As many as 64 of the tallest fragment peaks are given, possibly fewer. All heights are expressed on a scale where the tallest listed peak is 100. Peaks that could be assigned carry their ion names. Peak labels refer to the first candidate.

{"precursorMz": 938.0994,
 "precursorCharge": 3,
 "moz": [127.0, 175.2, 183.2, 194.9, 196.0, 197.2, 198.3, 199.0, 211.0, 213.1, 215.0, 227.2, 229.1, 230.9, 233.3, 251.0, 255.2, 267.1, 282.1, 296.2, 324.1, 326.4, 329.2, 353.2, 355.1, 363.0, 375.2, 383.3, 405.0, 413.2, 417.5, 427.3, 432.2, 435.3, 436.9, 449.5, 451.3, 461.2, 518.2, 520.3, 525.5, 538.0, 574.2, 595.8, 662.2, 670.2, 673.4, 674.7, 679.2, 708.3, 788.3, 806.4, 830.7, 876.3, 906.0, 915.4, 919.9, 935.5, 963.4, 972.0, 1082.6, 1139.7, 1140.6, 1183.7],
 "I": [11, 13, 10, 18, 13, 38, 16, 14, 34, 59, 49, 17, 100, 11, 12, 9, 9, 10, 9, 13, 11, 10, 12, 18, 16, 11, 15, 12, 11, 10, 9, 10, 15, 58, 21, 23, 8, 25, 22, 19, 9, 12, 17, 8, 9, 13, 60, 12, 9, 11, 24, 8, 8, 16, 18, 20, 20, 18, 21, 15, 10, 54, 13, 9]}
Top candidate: unidentified

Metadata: The sample originates from Mus musculus. Measurements were performed with Orbitrap Fusion Lumos as the instrument. Low-resolution MS/MS; allow 0.5 m/z on fragment masses.